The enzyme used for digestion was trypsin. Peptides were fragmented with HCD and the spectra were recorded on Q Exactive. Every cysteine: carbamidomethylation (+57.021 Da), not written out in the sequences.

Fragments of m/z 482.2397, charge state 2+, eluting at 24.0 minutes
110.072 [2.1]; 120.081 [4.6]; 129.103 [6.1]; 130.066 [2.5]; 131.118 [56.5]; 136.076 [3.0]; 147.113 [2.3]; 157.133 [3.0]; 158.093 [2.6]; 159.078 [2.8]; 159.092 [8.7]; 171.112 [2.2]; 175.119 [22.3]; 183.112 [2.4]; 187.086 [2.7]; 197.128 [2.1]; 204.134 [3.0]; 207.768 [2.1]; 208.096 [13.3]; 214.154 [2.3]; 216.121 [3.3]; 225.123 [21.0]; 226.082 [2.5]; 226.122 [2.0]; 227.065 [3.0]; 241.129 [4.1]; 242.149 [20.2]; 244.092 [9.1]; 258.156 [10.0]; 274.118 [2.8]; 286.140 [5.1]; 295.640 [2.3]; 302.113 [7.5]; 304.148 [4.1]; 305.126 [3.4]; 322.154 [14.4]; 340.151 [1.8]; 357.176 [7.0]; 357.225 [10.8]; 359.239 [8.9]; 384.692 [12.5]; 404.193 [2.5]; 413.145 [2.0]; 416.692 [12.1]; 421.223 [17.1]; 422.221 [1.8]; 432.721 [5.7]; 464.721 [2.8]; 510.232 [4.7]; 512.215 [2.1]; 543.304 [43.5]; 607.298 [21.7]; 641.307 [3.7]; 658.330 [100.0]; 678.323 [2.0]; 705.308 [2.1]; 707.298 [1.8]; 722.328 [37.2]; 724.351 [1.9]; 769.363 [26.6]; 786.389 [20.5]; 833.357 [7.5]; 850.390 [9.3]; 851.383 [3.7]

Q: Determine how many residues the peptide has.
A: Peptide length = 7 residues.

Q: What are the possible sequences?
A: LQDWVM[+15.9949]R
Reliability: 99%
Alternative assignments: -

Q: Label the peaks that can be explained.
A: 158.093 -> y1-NH3; 159.092 -> W immonium; 175.119 -> y1; 214.154 -> a2; 225.123 -> b2-NH3; 242.149 -> b2; 258.156 -> y2-CH4SO; 295.640 -> y4-NH3++; 305.126 -> y2-NH3; 322.154 -> y2; 340.151 -> b3-NH3; 357.176 -> b3; 357.225 -> y3-CH4SO; 404.193 -> y3-NH3; 416.692 -> y6-H2O++; 421.223 -> y3; 543.304 -> y4-CH4SO; 607.298 -> y4; 658.330 -> y5-CH4SO; 705.308 -> y5-NH3; 722.328 -> y5; 786.389 -> y6-CH4SO; 833.357 -> y6-NH3; 850.390 -> y6

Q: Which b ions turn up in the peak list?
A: b2 and b3.

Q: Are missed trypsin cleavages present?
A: Zero.

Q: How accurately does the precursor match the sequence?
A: The deviation from the calculated m/z of 482.2395 is +0.5 ppm.

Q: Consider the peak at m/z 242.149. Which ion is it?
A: The identity of the m/z 242.149 peak is b2: the first 2 residues (LQ), charge 1+.